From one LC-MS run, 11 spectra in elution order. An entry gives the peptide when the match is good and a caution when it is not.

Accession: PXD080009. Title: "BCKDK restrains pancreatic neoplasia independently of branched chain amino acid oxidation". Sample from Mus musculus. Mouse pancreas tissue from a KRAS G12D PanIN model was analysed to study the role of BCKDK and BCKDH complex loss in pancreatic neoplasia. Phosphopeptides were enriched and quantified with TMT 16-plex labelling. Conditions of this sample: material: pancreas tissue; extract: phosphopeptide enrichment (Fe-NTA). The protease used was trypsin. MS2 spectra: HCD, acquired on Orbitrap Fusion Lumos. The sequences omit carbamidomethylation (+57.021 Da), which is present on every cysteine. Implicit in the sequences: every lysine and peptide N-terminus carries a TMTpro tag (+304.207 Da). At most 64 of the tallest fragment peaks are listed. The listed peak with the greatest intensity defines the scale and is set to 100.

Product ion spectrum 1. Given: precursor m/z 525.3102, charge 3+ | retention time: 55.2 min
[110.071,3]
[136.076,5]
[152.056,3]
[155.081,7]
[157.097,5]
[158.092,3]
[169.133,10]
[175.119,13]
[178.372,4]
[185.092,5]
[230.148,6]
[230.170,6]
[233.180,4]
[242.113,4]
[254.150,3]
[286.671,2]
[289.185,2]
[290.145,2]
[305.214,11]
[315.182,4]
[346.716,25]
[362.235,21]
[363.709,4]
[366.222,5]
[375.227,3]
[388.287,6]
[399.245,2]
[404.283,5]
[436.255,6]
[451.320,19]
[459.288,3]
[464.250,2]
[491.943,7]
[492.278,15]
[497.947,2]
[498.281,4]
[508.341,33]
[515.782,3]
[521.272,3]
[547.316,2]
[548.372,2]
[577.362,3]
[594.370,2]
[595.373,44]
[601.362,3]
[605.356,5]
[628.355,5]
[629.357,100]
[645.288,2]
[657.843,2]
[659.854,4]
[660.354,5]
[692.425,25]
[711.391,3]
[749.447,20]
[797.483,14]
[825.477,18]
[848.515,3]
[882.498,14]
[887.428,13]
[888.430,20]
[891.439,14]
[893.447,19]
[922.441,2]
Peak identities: 629.36 is b(4), 595.37 is y(3), 508.34 is y(2), 692.43 is y(4), 346.72 is y(4)(2+), 362.24 is b(1), 749.45 is y(5), 451.32 is y(1), 825.48 is b(6), 882.50 is b(7), 797.48 is a(6), 305.21 is cleaved tag, 155.08 is internal-GP, 185.09 is internal-PS, 366.22 is y(5)-18(2+), 157.10 is internal-VG, 242.11 is internal-GPS, 601.36 is a(4), 521.27 is internal-PP[Oxidation]GPVG, 375.23 is y(5)(2+), 848.52 is y(6), 577.36 is y(3)-18, 459.29 is b(2), 254.15 is internal-GPV, 289.19 is y(3)-18(2+), 464.25 is internal-PP[Oxidation]GPV
ID: GPP[Oxidation]GPVGPSGK
Confidence in the match: 75%
Close rivals: n/a
Observed mass: 1572.909 Da

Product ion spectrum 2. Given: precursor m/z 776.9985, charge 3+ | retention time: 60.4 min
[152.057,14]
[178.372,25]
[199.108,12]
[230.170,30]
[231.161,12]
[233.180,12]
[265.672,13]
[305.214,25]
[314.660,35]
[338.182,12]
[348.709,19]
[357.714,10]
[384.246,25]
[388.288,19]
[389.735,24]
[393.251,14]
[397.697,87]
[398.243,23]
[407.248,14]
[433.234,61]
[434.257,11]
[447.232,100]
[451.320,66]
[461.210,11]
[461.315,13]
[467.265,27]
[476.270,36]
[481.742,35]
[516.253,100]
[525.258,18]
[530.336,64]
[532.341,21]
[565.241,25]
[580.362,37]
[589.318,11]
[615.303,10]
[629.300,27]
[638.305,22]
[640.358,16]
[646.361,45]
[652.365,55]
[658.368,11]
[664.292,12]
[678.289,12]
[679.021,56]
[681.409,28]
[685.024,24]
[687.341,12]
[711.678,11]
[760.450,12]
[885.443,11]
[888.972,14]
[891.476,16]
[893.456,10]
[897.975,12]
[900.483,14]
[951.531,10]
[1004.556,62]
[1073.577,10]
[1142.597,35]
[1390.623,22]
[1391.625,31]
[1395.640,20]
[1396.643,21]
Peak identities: 447.23 is b(5)-98(2+), 397.70 is b(4)-98(2+), 451.32 is y(1), 530.34 is b(2)-98, 1004.56 is y(6), 580.36 is y(2), 314.66 is b(2)(2+), 681.41 is y(3), 305.21 is cleaved tag, 389.74 is y(4)(2+), 265.67 is b(2)-98(2+), 461.32 is b(1), 231.16 is b(1)(2+), 760.45 is y(4)-18, 1073.58 is y(7)-98, 893.46 is b(5)-98
ID: RS[Phospho]PS[Phospho]VS[Phospho]S[Phospho]PEPTEK
Confidence in the match: 99%
Close rivals: n/a
Molecular formula: C74[13C]14H151N19[15N]4O41P4
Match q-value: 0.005
Source protein: Serine/arginine repetitive matrix protein 2 (Srrm2, Q8BTI8)
Observed mass: 2327.974 Da

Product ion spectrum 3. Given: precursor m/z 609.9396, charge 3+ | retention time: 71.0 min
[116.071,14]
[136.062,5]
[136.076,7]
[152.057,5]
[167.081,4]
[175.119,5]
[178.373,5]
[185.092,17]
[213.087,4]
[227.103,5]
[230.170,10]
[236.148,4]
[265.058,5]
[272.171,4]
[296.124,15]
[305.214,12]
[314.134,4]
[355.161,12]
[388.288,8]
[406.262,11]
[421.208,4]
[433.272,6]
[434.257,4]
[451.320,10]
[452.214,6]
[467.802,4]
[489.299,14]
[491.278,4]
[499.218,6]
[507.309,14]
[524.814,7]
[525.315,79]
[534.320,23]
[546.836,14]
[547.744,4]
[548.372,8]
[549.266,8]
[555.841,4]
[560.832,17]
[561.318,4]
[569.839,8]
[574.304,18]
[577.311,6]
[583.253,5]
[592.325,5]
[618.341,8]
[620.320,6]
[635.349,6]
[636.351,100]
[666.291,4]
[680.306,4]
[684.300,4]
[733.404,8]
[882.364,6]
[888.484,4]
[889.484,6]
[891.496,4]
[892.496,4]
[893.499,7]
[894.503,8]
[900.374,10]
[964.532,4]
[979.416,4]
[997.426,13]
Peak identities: 636.35 is b(3), 185.09 is y(2)-98, 116.07 is y(1), 507.31 is b(2), 489.30 is b(2)-18, 997.43 is y(9)-98, 305.21 is cleaved tag, 355.16 is internal-PEQ, 406.26 is b(1), 900.37 is y(8)-98, 733.40 is b(4), 549.27 is internal-PPPEQ, 618.34 is b(3)-18, 452.21 is internal-PPEQ, 583.25 is internal-PPEQM, 265.06 is y(2)-18, 680.31 is internal-PPPEQM, 421.21 is internal-EPPP, 684.30 is internal-PPEQMT, 314.13 is y(3)-98
ID: TTEPPPEQMTES[Phospho]P
Confidence in the match: 98%
Close rivals: n/a
Molecular formula: C68[13C]7H120N15[15N]2O31PS
Source protein: Tumor protein D52 (Tpd52, Q62393)
Observed mass: 1826.797 Da
Peptide ends: one end was not made by the enzyme

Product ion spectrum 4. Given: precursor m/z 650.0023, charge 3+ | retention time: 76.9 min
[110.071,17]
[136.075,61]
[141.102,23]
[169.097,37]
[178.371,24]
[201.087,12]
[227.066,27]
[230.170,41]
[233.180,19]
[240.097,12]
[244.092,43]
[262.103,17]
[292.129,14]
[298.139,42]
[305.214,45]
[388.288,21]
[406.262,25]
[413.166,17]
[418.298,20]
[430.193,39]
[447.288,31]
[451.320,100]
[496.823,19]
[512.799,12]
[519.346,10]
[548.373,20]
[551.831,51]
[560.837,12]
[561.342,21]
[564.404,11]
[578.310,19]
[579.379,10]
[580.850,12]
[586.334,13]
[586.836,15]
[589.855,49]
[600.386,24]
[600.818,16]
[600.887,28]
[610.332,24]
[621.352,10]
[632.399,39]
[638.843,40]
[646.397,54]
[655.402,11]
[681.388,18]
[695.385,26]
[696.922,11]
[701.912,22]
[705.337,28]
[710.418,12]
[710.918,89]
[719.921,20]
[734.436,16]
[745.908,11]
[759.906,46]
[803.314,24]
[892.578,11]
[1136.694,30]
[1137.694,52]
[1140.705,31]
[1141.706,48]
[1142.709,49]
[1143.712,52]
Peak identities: 710.92 is b(8)-98(2+), 646.40 is b(7)-98(2+), 589.86 is b(6)-98(2+), 759.91 is b(8)(2+), 305.21 is cleaved tag, 244.09 is y(2)-18, 298.14 is internal-EPA, 638.84 is b(6)(2+), 430.19 is y(4), 447.29 is b(3)-98(2+), 695.39 is b(7)(2+), 610.33 is b(5)(2+), 561.34 is b(5)-98(2+), 496.82 is b(4)-98(2+), 413.17 is y(4)-17, 262.10 is y(2)
ID: KSS[Phospho]VEGLEPAEN
Confidence in the match: 70%
Close rivals: KS[Phospho]SVEGLEPAEN, 25%
Source protein: Signal recognition particle 14 kDa protein (Srp14, P16254)
Observed mass: 1946.985 Da

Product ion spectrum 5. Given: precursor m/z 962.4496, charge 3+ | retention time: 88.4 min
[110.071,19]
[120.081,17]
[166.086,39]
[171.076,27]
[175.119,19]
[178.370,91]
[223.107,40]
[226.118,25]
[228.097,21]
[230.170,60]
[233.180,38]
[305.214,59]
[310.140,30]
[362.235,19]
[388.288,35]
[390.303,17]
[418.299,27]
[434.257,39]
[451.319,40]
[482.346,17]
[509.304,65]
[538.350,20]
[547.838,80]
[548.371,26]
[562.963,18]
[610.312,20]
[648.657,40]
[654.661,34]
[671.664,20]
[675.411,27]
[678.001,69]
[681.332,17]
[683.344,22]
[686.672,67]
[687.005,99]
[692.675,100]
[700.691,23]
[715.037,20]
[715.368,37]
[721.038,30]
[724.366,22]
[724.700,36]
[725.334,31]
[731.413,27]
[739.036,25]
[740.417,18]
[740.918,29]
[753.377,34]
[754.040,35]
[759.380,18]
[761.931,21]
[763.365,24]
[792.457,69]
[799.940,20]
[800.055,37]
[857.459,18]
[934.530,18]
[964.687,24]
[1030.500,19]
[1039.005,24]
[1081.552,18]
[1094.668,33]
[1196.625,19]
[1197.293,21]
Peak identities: 547.84 is b(4)(2+), 305.21 is cleaved tag, 223.11 is y(2), 166.09 is y(1), 434.26 is b(1), 1094.67 is b(4), 310.14 is y(3), 740.92 is b(8)-98(2+)+i, 110.07 is immonium H, 740.42 is b(8)-98(2+), 120.08 is immonium F
ID: EIKDS[Phospho]TSQHDDDNISTTSGF
Confidence in the match: 30%
Close rivals: EIKDSTS[Phospho]QHDDDNISTTSGF, 30%; EIKDST[Phospho]SQHDDDNISTTSGF, 15%
Observed mass: 2884.327 Da

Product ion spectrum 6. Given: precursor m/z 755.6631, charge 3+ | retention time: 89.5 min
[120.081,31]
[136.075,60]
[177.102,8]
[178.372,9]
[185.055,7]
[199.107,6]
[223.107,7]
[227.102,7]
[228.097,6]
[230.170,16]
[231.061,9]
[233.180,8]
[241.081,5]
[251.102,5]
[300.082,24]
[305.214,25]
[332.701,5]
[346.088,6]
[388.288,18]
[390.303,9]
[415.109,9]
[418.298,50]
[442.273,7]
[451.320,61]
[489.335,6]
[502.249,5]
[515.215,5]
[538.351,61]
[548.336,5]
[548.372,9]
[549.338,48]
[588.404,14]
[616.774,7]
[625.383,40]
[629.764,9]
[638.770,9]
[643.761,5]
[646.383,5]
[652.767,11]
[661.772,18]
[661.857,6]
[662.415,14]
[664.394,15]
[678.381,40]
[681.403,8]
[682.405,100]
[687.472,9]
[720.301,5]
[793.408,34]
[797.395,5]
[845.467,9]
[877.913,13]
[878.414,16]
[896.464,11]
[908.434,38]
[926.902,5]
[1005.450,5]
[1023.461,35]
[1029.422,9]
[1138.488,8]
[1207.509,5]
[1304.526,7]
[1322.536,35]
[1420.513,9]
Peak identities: 682.41 is y(4), 451.32 is y(1), 538.35 is y(2), 136.08 is immonium Y, 418.30 is b(1), 549.34 is b(2), 625.38 is y(3), 678.38 is b(3), 908.43 is b(5), 1023.46 is b(6), 1322.54 is b(9)-98, 793.41 is b(4), 305.21 is cleaved tag, 664.39 is y(4)-18, 1420.51 is b(9), 845.47 is y(5), 231.06 is internal-DD, 390.30 is a(1), 1138.49 is b(7), 346.09 is internal-DDD, 1207.51 is b(8)-98, 332.70 is y(4)-18(2+), 1005.45 is b(6)-18
ID: LMEDDDDS[Phospho]DYGSSK
Confidence in the match: 99%
Close rivals: n/a
Molecular formula: C78[13C]14H144N17[15N]4O40PS
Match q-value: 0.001
Source protein: Nuclear ubiquitous casein and cyclin-dependent kinase substrate 1 (Nucks1, Q80XU3)
Observed mass: 2263.967 Da
Peptide ends: one end was not made by the enzyme

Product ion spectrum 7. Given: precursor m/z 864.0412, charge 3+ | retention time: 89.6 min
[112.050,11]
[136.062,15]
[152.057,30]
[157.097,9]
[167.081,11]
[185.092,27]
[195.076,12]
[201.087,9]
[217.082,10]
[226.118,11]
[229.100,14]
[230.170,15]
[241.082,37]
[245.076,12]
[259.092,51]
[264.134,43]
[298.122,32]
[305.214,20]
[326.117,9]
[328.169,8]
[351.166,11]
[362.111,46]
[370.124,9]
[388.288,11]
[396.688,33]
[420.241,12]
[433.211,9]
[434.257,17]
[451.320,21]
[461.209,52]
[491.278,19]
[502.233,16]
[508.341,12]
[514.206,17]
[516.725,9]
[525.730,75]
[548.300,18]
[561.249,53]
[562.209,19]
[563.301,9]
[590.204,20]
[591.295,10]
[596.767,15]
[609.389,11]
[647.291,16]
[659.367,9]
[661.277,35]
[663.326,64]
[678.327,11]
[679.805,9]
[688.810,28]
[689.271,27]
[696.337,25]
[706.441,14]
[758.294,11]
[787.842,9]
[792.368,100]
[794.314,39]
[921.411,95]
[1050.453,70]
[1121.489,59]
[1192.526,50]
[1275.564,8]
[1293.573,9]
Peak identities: 792.37 is b(4), 921.41 is b(5), 1050.45 is b(6), 663.33 is b(3), 1121.49 is b(7), 1192.53 is b(8), 362.11 is internal-PPS[Phospho], 794.31 is y(7), 689.27 is internal-PPS[Phospho]PMV, 696.34 is y(7)-98, 305.21 is cleaved tag, 590.20 is internal-PPS[Phospho]PM, 548.30 is b(2), 434.26 is b(1), 502.23 is y(5)-98, 433.21 is y(4), 1293.57 is b(9), 1275.56 is b(9)-18, 328.17 is internal-PMV
ID: ENDEEEAATTSEVSPPS[Phospho]PMVS
Confidence in the match: 98%
Close rivals: n/a
Molecular formula: C97[13C]7H166N23[15N]2O47PS
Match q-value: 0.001
Source protein: M.musculus p12 GAG gene homologue (Q61590)
Observed mass: 2589.102 Da
Peptide ends: one end was not made by the enzyme

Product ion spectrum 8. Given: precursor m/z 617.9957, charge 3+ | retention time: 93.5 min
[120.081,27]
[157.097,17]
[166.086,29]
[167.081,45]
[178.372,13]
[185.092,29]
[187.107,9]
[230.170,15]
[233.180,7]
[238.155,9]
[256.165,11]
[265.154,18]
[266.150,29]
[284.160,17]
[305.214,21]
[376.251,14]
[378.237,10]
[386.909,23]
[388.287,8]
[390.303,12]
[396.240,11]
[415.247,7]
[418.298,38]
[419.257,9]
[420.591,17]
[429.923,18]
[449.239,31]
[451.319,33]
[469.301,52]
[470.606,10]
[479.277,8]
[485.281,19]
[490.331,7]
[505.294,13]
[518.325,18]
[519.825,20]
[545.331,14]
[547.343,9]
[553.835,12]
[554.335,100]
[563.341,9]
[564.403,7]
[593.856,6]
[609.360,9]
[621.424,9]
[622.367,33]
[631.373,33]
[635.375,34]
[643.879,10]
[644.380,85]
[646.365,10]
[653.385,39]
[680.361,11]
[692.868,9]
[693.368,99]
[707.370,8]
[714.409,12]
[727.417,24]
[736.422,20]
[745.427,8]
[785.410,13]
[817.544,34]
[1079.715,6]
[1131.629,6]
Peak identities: 554.34 is b(5)-98(2+), 693.37 is b(7)-18(2+), 469.30 is b(3)(2+), 653.39 is b(7)-98(2+), 449.24 is y(4), 266.15 is internal-PSV-18, 166.09 is y(1), 120.08 is immonium F, 305.21 is cleaved tag, 519.83 is b(4)(2+), 265.15 is y(2), 284.16 is internal-PSV, 376.25 is b(1), 785.41 is b(9)-18(2+), 505.29 is b(2), 745.43 is b(9)-98(2+)
ID: AEKTS[Phospho]PTPSVF
Confidence in the match: 75%
Close rivals: AEKTSPT[Phospho]PSVF, 20%
Source protein: Bcl-2-like protein 13 (Bcl2l13, P59017)
Observed mass: 1850.965 Da

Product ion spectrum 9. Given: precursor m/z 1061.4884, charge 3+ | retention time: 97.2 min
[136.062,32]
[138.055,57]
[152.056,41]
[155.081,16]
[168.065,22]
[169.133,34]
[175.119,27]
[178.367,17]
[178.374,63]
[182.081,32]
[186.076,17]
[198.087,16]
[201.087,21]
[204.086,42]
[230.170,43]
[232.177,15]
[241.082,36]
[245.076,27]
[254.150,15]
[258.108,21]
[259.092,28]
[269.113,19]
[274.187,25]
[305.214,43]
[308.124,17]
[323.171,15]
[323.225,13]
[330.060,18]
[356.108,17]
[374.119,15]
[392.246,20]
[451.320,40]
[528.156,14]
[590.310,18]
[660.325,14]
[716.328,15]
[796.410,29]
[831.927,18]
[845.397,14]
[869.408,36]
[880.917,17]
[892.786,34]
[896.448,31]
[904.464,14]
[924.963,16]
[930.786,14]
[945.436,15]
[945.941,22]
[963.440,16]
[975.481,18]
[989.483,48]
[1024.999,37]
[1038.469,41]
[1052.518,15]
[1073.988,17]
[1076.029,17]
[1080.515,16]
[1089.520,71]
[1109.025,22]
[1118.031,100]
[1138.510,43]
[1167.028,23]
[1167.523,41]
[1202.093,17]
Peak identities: 1118.03 is b(20)-98(2+), 1089.52 is y(12)-18, 989.48 is b(17)-98(2+), 305.21 is cleaved tag, 1138.51 is b(19)(2+), 1038.47 is b(17)(2+), 1167.52 is b(20)(2+)+i, 1025.00 is b(18)-98(2+), 182.08 is y(1), 896.45 is b(15)-98(2+), 796.41 is b(13)-98(2+), 1167.03 is b(20)(2+), 945.94 is b(15)(2+)+i, 258.11 is internal-AEG, 392.25 is b(1), 269.11 is y(2), 831.93 is b(14)-98(2+), 1073.99 is b(18)(2+), 308.12 is y(3)-18, 880.92 is b(14)(2+), 924.96 is b(16)-98(2+), 323.17 is internal-PGPA, 1052.52 is b(6), 945.44 is b(15)(2+), 254.15 is internal-GPV, 845.40 is b(13)(2+)
ID: SHS[Phospho]LSRPGPAEGEAEGEAEGPVGSALGSY
Confidence in the match: 60%
Close rivals: SHSLS[Phospho]RPGPAEGEAEGEAEGPVGSALGSY, 30%
Source protein: Caskin-2 (Caskin2, Q8VHK1)
Observed mass: 3181.443 Da

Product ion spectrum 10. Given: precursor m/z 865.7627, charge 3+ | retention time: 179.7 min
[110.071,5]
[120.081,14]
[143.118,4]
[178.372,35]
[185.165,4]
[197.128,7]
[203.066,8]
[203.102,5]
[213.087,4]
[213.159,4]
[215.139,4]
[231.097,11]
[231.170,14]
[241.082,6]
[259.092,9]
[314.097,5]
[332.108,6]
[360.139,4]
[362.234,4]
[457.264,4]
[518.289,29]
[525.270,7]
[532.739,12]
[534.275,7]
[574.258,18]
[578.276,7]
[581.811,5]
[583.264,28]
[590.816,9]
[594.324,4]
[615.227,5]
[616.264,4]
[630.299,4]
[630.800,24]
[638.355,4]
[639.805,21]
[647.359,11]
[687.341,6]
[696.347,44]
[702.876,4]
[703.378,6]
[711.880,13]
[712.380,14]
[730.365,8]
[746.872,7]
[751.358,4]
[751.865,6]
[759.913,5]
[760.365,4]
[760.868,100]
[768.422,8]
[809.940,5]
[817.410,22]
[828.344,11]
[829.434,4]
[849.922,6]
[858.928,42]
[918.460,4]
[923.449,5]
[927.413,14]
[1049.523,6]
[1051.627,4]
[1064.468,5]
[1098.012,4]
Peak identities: 760.87 is b(11)(2+), 696.35 is b(10)(2+), 858.93 is b(13)-18(2+), 518.29 is b(3)-98, 583.26 is b(8)(2+), 630.80 is b(9)-18(2+), 817.41 is b(12)(2+), 639.81 is b(9)(2+), 574.26 is b(8)-18(2+), 231.17 is y(2), 927.41 is b(6), 712.38 is b(11)-98(2+)+i, 711.88 is b(11)-98(2+), 532.74 is b(7)(2+), 828.34 is b(5), 647.36 is b(10)-98(2+), 231.10 is internal-TE, 590.82 is b(9)-98(2+), 259.09 is internal-EE, 203.07 is internal-SD, 730.37 is b(5)-98, 768.42 is b(12)-98(2+), 534.28 is b(8)-98(2+), 197.13 is internal-TL-18, 687.34 is b(10)-18(2+), 241.08 is internal-EE-18, 751.87 is b(11)-18(2+), 332.11 is internal-ESD, 110.07 is immonium H, 203.10 is internal-TE-28, 314.10 is internal-ESD-18, 923.45 is b(14)-18(2+), 1064.47 is b(7), 362.23 is b(1), 829.43 is b(6)-98, 213.16 is y(2)-18, 1098.01 is b(17)(2+), 215.14 is internal-TL, 213.09 is internal-PD, 457.26 is internal-TLLE, 360.14 is internal-TEE, 616.26 is b(3)
ID: GSS[Phospho]PDVHTLLEITEESDAVLV
Confidence in the match: 80%
Close rivals: GS[Phospho]SPDVHTLLEITEESDAVLV, 15%
Source protein: Caveolae-associated protein 1 (Cavin1, O54724)
Observed mass: 2594.266 Da

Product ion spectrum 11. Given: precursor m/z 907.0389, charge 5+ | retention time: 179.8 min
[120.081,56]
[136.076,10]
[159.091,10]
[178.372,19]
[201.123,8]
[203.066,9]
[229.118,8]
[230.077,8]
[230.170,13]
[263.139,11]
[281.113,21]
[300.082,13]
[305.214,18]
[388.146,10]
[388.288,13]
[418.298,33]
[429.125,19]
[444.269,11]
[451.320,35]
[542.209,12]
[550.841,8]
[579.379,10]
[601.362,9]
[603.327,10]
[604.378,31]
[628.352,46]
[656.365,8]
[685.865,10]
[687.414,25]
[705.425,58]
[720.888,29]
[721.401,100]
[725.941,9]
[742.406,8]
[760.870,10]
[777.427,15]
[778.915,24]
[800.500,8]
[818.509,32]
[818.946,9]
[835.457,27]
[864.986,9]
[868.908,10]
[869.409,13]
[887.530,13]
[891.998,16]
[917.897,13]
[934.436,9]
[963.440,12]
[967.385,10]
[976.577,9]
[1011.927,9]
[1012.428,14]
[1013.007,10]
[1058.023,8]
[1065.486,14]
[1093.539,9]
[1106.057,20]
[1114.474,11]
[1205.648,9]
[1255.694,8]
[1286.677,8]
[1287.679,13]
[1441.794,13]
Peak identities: 721.40 is y(10)(2+), 705.43 is b(3), 418.30 is b(1), 818.51 is b(4), 604.38 is b(2), 835.46 is y(12)(2+), 687.41 is b(3)-18, 778.92 is y(11)(2+), 1106.06 is y(17)-98(2+), 305.21 is cleaved tag, 892.00 is y(13)(2+), 1441.79 is y(10), 887.53 is b(5)-18, 388.15 is internal-SAND, 159.09 is immonium W, 203.07 is internal-DS, 1205.65 is b(8), 976.58 is b(6), 229.12 is internal-DL, 550.84 is y(7)(2+), 230.08 is internal-ND, 800.50 is b(4)-18, 201.12 is internal-LS
ID: LWTLSANDMEDDSVDLIDS[Phospho]DELLDPEDLKRPDPA
Confidence in the match: 75%
Close rivals: LWTLSANDMEDDS[Phospho]VDLIDSDELLDPEDLKRPDPA, 15%
Source protein: Anamorsin (Ciapin1, Q8WTY4)
Observed mass: 4530.158 Da